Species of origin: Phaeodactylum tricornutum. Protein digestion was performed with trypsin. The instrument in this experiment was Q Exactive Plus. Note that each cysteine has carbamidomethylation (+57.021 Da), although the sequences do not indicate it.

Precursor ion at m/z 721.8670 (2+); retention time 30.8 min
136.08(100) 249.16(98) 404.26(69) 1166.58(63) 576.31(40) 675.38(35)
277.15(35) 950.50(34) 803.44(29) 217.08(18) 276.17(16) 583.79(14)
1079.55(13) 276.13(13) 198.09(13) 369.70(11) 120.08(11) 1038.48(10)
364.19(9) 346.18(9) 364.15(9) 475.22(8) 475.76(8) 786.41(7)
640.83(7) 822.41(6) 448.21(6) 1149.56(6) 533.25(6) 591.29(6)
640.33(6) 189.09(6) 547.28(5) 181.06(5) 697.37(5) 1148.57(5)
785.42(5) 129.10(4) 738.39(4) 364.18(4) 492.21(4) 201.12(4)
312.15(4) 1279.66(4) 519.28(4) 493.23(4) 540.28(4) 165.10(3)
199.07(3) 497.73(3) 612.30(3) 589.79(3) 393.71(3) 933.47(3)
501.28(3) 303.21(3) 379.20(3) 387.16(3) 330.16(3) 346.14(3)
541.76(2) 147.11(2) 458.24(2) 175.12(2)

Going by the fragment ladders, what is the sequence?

Neutral mass 1441.719 Da (precursor m/z 721.8670, 2+).

The y series is read from the C-terminus and starts from water plus a proton (19.018):
y1 147.11: +128.09 = K
y2 303.21: +156.10 = R
y3 404.26: +101.05 = T
y4 519.28: +115.02 = D
y5 576.31: +57.03 = G
y6 675.38: +99.07 = V
y7 803.44: +128.06 = Q
y8 950.50: +147.06 = F
y9 1079.55: +129.05 = E
y10 1166.58: +87.03 = S
y11 1279.66: +113.08 = L/I
Mass difference, last y ion to MH+: 163.07 = Y

We read the b series from the N-terminus, starting from a proton (1.007):
b2 277.15: +276.14 = perhaps L/I + Y (order unknown)
b3 364.19: +87.04 = S
b4 493.23: +129.04 = E

Peptide match YLSEFQVGDTRK; calc. mass 1441.720 Da. Note that the steps do not separate L from I.

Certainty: 99%
Peaks accounted for: 120.08 is immonium F | 129.10 is y1-H2O | 136.08 is immonium Y | 147.11 is y1 | 189.09 is SE-CO internal | 199.07 is SE-H2O internal | 201.12 is LS internal | 217.08 is SE internal | 249.16 is a2 | 276.13 is FQ internal | 277.15 is b2 | 303.21 is y2 | 312.15 is LSE-H2O internal | 330.16 is LSE internal | 346.14 is SEF-H2O internal | 346.18 is b3-H2O | 364.15 is SEF internal | 364.19 is b3 | 393.71 is y7-NH3++ | 404.26 is y3 | 475.22 is b4-H2O | 475.76 is y8++ | 492.21 is SEFQ internal | 493.23 is b4 | 501.28 is y4-H2O | 519.28 is y4 | 540.28 is y9++ | 576.31 is y5 | 583.79 is y10++ | 640.33 is y11++ | 640.83 is y11++ 13C | 675.38 is y6 | 785.42 is y7-H2O | 786.41 is y7-NH3 | 803.44 is y7 | 933.47 is y8-NH3 | 950.50 is y8 | 1079.55 is y9 | 1148.57 is y10-H2O | 1149.56 is y10-NH3 | 1166.58 is y10 | 1279.66 is y11